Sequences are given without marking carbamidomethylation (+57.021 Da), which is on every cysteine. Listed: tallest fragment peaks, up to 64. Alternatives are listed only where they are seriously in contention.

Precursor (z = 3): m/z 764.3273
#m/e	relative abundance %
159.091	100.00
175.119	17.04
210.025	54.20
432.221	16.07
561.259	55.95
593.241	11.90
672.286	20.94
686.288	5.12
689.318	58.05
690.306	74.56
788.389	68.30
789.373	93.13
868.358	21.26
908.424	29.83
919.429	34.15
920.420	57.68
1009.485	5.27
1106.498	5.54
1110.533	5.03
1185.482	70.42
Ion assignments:
ion	m/z
imm. W	159.091
y1	175.119
y3	432.221
y4	561.259
b12 2+	593.241
y5-H2O	672.286
b13 2+	686.288
y5	690.306
y6	789.373
b9	868.358
y7	920.420
y8	1106.498
b12	1185.482
Peptide matches: {"MGEVHDGAATTDWMVQ(+0.98)EQER": "strong, 85%", "anything else": "very weak, 15%"}
Chemical formula: C94H143N27O36S2
Matched intensity: 68%
Cleavages seen: 8 of 19
Organism: Pseudomonas putida
Order taken from the database: M1-A9, T10-D12, Q18-E19

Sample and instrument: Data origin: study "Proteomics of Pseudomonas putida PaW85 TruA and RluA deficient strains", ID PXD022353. Origin (species): Pseudomonas putida KT2440. Experimental condition: strain: PaW85 (KT2440 isogenic); material: whole cells; genotype: wild type; medium: M9 glucose + casamino acids; time: mid-log phase. For digestion, trypsin was used. The spectra were recorded on LTQ Orbitrap XL.